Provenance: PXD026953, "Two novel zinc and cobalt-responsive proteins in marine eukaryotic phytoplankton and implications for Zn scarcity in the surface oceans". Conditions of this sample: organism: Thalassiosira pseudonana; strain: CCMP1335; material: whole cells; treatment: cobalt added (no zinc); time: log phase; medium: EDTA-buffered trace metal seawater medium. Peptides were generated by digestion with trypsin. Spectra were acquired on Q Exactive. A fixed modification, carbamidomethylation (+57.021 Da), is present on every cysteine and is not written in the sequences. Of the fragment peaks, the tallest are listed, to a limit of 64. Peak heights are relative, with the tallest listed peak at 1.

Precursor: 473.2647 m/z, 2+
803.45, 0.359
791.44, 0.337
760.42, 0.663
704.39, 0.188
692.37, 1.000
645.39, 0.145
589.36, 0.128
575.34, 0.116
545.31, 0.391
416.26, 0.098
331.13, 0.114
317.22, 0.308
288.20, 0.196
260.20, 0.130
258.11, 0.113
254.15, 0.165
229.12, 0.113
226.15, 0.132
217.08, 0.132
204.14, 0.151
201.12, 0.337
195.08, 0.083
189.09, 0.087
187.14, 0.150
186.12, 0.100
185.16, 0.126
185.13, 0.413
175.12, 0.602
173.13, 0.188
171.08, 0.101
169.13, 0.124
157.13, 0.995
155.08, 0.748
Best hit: GPVFEQLR
Probability: 90%
Modified residues: none | Elemental formula: C43H68N12O12 | Mass error: +7.3 ppm | Bonds covered: 6 of 7 | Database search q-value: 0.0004 | Protein: Plastid lipid-associated protein/fibrillin conserved domain-containing protein (THAPSDRAFT_5362, B8C2Q2) | Protein positions: 341-348 | Residues whose order the peaks leave open: G1-P2
Identified fragments:
- 175.12: y1
- 288.20: y2
- 416.26: y3
- 545.31: y4
- 692.37: y5
- 791.44: y6
- 155.08: b2
- 254.15: b3
- 226.15: a3
- 258.11: int(EQ)